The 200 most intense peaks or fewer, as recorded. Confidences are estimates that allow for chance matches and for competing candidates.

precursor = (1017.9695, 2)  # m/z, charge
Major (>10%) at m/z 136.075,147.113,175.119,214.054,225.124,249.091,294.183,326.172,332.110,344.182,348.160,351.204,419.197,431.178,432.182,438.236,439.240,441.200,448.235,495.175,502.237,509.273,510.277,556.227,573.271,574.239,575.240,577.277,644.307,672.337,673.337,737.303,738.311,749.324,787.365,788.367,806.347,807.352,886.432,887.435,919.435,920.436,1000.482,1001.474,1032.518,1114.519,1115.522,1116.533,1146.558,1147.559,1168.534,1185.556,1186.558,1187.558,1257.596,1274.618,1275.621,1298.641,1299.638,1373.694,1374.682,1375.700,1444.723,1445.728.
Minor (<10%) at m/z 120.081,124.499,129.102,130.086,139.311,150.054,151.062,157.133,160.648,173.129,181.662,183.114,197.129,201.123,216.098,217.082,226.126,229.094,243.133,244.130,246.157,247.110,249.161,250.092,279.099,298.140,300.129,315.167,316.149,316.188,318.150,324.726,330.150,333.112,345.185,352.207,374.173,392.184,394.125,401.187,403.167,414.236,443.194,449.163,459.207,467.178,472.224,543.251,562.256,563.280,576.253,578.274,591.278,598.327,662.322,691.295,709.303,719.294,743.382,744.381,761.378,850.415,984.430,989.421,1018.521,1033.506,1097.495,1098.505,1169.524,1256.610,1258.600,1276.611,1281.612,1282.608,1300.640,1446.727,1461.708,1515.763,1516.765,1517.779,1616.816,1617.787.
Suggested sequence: (+42.01)-TVTDDYLANNVDYASGFK (confidence 99%)
Mods: acetylation on the N-terminus | Chemical formula: C90H131N21O33 | Calculated monoisotopic mass: 2033.9218 Da | Precursor error: +1.3 ppm | Protein: Beta-carbonic anhydrase 1 (mtcA1, P9WPJ7)
Explained peaks: imm F at 120.081 | y1-H2O at 129.102 | y1-NH3 at 130.086 | imm Y at 136.075 | y1 at 147.113 | VT-CO internal at 173.129 | VT-H2O internal at 183.114 | VT internal at 201.123 | ASG internal at 216.098 | TD internal at 217.082 | b2-H2O at 225.124 | b2-H2O 13C at 226.126 | NN internal at 229.094 | b2 at 243.133 | DY internal at 279.099 | y2 at 294.183 | VTD-H2O internal at 298.140 | ANN internal at 300.129 | VTD internal at 316.149 | a3 at 316.188 | b3-H2O at 326.172 | TDD internal at 332.110 | TDD internal 13C at 333.112 | b3 at 344.182 | b3 13C at 345.185 | y3 at 351.204 | y3 13C at 352.207 | DYL internal at 392.184 | DDY internal at 394.125 | VTDD internal at 431.178 | VTDD internal 13C at 432.182 | y4 at 438.236 | y4 13C at 439.240 | b4-H2O at 441.200 | b4 at 459.207 | TDDY internal at 495.175 | y5 at 509.273 | y5 13C at 510.277 | b5-H2O at 556.227 | b5 at 574.239 | b5 13C at 575.240 | y6 at 672.337 | y6 13C at 673.337 | a6 at 709.303 | b6-H2O at 719.294 | b6 at 737.303 | b6 13C at 738.311 | y7 at 787.365 | y7 13C at 788.367 | y8 at 886.432 | y8 13C at 887.435 | y9 at 1000.482 | y10-NH3 at 1097.495 | y10-NH3 13C at 1098.505 | y10 at 1114.519 | y10 13C at 1115.522 | y10 13C2 at 1116.533 | y11-NH3 at 1168.534 | y11 at 1185.556 | y11 13C at 1186.558 | y11 13C2 at 1187.558 | y12-NH3 at 1281.612 | y12-NH3 13C at 1282.608 | y12 at 1298.641 | y12 13C at 1299.638 | y12 13C2 at 1300.640 | y13 at 1461.708
Likely co-fragmented peptide: TM(+15.99)VATAAVQNLLGGDEAMAR/2 at m/z 1018.00, with y1 at 175.119 | y2 at 246.157 | b2 at 249.091 | b3 at 348.160 | b4 at 419.197 | y4 at 448.235 | y5 at 577.277 | b7 at 662.322 | y7 at 749.324 | y8 at 806.347 | y9 at 919.435 | y10 at 1032.518 | y11 at 1146.558 | y12 at 1274.618 | y13 at 1373.694 | y14 at 1444.723 | y15 at 1515.763 | y16 at 1616.816

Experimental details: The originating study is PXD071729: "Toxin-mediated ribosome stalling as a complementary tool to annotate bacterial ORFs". Sample source (organism): Mycobacterium tuberculosis H37Rv. Protease for the digest: trypsin. The measurements were made on Orbitrap Eclipse.